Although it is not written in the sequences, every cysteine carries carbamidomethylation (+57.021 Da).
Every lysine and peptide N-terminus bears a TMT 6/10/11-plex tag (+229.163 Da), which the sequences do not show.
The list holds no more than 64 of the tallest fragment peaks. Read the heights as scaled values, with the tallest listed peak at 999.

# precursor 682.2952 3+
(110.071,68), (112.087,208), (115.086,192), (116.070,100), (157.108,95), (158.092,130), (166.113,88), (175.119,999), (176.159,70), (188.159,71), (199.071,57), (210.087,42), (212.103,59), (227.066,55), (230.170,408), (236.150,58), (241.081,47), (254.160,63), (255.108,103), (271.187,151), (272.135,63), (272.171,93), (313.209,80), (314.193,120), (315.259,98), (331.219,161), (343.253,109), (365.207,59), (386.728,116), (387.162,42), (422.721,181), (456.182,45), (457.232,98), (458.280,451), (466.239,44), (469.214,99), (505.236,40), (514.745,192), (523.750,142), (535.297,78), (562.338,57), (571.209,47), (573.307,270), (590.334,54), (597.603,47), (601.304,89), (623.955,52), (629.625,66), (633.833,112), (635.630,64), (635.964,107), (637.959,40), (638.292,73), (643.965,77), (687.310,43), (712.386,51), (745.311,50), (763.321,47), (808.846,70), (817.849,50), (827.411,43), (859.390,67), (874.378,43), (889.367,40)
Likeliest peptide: IDDRDS(+79.97)DEEGASDRR
Posterior probability: 65%
Next best: IDDRDSDEEGAS(+79.97)DRR, probability 30%
Protein's organism: Homo sapiens
Peaks accounted for, taking the likeliest candidate:
ion	m/z
immonium R-NH3	112.09
y1-H2O	157.11
y1-NH3	158.09
y2 2+	166.11
y1	175.12
cleaved tag	230.17
int. DR	272.14
y2-H2O	313.21
y2-NH3	314.19
a1	315.26
y2	331.22
b1	343.25
b4 2+	365.21
int. DDR	387.16
b5 2+	422.72
b6-H3PO4 2+	457.23
b2	458.28
b7-H3PO4 2+	514.75
b3	573.31
b4-NH3	712.39
y13-H3PO4 2+	745.31
b13-H3PO4 2+	808.85
b5-NH3	827.41

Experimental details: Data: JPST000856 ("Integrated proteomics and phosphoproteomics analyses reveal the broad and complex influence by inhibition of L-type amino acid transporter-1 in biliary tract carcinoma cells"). The material is from Homo sapiens. Sample conditions: strain: KKU-100; material: biliary tract cancer cells; extract: IMAC phosphopeptide enrichment. Digestion enzyme: trypsin. The peptides were measured on Q Exactive.